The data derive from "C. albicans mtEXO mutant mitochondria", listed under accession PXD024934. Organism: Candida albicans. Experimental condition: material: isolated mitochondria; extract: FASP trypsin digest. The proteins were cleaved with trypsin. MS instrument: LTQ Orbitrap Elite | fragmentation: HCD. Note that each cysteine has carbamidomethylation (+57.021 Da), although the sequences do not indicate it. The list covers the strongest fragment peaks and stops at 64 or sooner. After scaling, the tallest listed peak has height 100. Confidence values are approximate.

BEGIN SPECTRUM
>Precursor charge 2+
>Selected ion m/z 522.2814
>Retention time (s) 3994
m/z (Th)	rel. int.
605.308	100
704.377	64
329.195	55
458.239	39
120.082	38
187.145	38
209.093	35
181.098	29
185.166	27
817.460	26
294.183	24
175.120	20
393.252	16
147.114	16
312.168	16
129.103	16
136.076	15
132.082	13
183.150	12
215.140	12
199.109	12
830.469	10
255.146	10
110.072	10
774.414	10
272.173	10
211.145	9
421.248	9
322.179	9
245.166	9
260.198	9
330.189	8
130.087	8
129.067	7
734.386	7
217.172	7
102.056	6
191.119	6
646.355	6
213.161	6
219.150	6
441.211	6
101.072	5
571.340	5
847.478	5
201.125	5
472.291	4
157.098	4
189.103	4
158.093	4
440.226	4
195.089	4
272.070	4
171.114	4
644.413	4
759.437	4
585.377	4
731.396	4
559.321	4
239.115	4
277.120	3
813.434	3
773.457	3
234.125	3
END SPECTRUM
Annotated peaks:
102.06 → a1
120.08 → immonium F
158.09 → y1-17
175.12 → y1
183.15 → PI-28 internal
185.17 → IV-28 internal
199.11 → a2
209.09 → b2-18
211.15 → PI internal
213.16 → IV internal
255.15 → y2-17
272.17 → y2
277.12 → FE internal
312.17 → y3-17
322.18 → b3-18
329.20 → y3
421.25 → b4-18
440.23 → y4-18
441.21 → y4-17
458.24 → y4
605.31 → y5
704.38 → y6
817.46 → y7
First choice: EPIVFEGPR
Estimated probability: 0.99
Mods: none
Formula: C48H74N12O14
Matched intensity: 59%
Backbone bonds with an ion: 7 of 8
Source protein: protein disulfide-isomerase (PDI1, A0A1D8PR99)
Protein positions: 489-497
Species: Candida albicans
Observed mass: 1042.548 Da